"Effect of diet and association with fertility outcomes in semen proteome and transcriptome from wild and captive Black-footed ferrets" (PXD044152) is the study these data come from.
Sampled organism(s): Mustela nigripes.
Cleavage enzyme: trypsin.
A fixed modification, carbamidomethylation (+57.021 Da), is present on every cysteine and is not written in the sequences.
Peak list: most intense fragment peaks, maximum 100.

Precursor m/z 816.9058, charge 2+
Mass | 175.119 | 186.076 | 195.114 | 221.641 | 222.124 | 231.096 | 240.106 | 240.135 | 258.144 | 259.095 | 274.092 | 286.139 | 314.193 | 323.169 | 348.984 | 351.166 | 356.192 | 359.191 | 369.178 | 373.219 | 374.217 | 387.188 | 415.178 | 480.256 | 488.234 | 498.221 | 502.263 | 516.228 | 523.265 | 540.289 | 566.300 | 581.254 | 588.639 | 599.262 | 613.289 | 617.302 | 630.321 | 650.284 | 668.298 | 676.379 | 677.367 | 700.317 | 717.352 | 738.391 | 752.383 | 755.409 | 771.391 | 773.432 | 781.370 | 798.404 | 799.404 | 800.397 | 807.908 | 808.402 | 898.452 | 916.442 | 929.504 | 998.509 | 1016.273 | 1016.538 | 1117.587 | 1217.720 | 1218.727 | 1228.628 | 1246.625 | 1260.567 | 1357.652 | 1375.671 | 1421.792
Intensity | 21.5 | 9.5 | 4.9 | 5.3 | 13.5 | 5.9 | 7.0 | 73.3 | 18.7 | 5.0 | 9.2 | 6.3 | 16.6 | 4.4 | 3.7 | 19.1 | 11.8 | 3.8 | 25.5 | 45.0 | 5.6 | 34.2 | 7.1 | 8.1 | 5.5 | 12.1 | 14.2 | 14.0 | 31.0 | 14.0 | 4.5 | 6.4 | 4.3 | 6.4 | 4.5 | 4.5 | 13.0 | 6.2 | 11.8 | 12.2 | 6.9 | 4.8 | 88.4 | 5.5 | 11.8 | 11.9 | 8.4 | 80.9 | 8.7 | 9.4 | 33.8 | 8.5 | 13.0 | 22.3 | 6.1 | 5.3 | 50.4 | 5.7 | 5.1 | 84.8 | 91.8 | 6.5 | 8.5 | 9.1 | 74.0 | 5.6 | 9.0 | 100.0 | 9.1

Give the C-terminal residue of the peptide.
Arginine, written R.

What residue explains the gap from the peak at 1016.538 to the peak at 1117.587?
The observed gap, 101.049, agrees with the residue mass of threonine (T), 101.048.

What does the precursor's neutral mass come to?
First m/z − 1.00728, then × 2: 1631.797 Da.

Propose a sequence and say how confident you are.
EKEETSIVSQEPTR - 99%

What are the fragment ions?
175.119  y1
373.219  y3
502.263  y4
630.321  y5
717.352  y6
929.504  y8
1016.538  y9
1117.587  y10
1246.625  y11
1375.671  y12
752.383  y13²⁺
258.144  b2
387.188  b3
516.228  b4
1357.652  b12
356.192  y3-NH3
613.289  y5-NH3
798.404  y7-H2O
1228.628  y11-H2O
240.135  b2-H2O
369.178  b3-H2O
498.221  b4-H2O
599.262  b5-H2O
898.452  b8-H2O
359.191  a3
488.234  a4
807.908  p-H2O²⁺
808.402  p-NH3²⁺
231.096  ET internal